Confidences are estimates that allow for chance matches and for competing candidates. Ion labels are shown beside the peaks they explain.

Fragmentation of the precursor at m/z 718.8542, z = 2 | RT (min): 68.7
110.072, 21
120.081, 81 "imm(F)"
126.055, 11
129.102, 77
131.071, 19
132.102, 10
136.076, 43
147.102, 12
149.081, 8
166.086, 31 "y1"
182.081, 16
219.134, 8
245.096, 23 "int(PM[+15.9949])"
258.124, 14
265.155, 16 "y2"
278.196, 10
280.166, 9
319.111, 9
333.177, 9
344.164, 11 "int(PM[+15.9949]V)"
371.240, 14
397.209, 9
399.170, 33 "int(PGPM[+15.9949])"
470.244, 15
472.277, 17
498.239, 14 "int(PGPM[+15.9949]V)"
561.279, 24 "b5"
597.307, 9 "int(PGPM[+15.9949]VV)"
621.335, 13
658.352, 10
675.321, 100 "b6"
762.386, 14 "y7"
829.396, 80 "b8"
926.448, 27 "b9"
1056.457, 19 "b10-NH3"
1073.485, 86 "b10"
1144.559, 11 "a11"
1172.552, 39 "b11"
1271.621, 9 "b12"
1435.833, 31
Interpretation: RAFADNPGPM[+15.9949]VVF
Est. probability: 99%
Formula: C65H97N17O18S
Theoretical neutral mass: 1435.6918 Da
Mass error: +1.4 ppm
Explained intensity: 62%
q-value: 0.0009
Protein's organism: Homo sapiens
Measured neutral mass: 1435.694 Da
Residues the ladder does not order: R1-D5, P7-G8

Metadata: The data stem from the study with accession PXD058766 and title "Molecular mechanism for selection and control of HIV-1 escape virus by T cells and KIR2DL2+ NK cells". Species in the dataset: Homo sapiens and Human immunodeficiency virus 1. Recorded for this sample: strain: CD4.221-C*12:02; material: B lymphoblastoid cells; treatment: HIV-1 NL4-3 PolV472A infection; genotype: virus Pol V472A mutant; time: 3 days post infection; extract: HLA class I peptides (W6/32 immunoprecipitation); fraction: even fraction pool. No digest: the peptides were measured without adding a protease. Source instrument: Q Exactive HF.